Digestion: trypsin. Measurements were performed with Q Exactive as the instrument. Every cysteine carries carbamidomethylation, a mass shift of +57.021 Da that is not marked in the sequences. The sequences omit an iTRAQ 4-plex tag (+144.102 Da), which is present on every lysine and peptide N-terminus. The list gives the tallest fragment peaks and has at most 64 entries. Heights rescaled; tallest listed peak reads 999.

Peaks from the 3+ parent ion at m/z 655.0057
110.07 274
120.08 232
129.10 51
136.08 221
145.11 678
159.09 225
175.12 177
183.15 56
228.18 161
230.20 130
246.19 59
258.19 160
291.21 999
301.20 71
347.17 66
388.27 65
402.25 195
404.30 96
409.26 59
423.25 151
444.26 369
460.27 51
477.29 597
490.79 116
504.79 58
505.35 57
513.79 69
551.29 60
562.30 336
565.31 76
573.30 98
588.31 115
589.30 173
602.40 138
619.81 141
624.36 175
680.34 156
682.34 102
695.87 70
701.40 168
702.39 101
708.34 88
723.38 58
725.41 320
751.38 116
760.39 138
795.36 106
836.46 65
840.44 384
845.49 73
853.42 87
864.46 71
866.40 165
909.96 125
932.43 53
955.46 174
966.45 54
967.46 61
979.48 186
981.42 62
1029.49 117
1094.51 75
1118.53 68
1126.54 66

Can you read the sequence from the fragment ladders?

The 3+ precursor at m/z 655.0057 corresponds to a neutral mass of 1961.995 Da.

y-ion series, C-terminus onward, starting at 19.018 (water plus a proton):
y1 291.21: +272.19 = K(+144.10)
y2 477.29: +186.08 = W
y3 624.36: +147.07 = F
y4 725.41: +101.05 = T
y5 840.44: +115.03 = D
y6 955.46: +115.02 = a gap consistent with D
y7 1118.53: +163.07 = Y
From the final y ion to the whole peptide (MH+): 844.47 = an unassigned stretch

b series, N-terminal end first, starting from the mass of a proton (1.007):
b1 258.19: +257.18 = L/I with the terminal +144.10
b? 444.26: +186.07 = perhaps W, or A + D, or E + G (order unknown)
b? 573.30: +129.04 = E
b? 845.49: +272.19 = K(+144.10)

From these steps alone: L[186.07]EKY[115.02]DTFWK. Read L as L or I.

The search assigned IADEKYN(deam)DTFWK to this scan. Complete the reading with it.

AD weighs 186.064, for the gap of 186.07.
N(deam) weighs 115.027, for the gap of 115.02.
Its calculated mass is 1962.010 Da, and the precursor gives 1961.995.

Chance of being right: 90%
Peak annotations: y1 at 291.21, y2 at 477.29, y3 at 624.36, y4 at 725.41, y5 at 840.44, y6 at 955.46, y7 at 1118.53, y8(2+) at 695.87, y9(2+) at 760.39, y11(2+) at 853.42, b1 at 258.19, b3 at 444.26, b4 at 573.30, b5 at 845.49, b5(2+) at 423.25, b6(2+) at 504.79, b7(2+) at 562.30, b8(2+) at 619.81, y2-NH3 at 460.27, y9-H2O(2+) at 751.38, a1 at 230.20, internal EK at 402.25, internal KYN(deam) at 551.29, internal EKY at 565.31, internal ADEK at 588.31, internal DEKY at 680.34, immonium F at 120.08, immonium Y at 136.08, immonium W at 159.09, cleaved tag at 145.11